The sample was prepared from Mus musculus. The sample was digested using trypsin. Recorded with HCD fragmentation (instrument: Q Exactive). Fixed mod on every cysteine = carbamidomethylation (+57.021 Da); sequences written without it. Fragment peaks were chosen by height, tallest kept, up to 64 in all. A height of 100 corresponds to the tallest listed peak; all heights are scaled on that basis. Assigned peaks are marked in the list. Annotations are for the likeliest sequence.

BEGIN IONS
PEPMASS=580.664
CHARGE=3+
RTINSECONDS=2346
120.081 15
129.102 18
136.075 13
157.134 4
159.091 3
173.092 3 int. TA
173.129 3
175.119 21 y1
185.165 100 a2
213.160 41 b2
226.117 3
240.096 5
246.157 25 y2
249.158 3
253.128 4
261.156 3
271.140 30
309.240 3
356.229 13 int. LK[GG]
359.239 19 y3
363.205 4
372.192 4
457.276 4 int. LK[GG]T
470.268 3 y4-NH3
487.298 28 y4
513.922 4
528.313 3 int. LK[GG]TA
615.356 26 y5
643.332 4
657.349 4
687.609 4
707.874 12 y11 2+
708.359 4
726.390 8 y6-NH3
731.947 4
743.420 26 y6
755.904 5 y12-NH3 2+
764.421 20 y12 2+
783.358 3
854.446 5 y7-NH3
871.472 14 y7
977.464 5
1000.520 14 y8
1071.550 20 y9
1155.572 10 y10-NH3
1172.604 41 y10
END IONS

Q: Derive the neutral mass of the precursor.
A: Using (m/z − 1.00728) × 3, the mass is 1738.970 Da.

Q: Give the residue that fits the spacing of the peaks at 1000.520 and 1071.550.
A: Taking the difference yields 71.030, in agreement with alanine (A), residue mass 71.037.

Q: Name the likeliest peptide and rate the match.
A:
1) LVLK[GG]TAEQQQQLAR [almost certain]

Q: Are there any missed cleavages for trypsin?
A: Zero.

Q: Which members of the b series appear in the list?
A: b2.

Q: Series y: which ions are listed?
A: y1, y2, y3, y4, y5, y6, y7, y8, y9, y10, y11 and y12.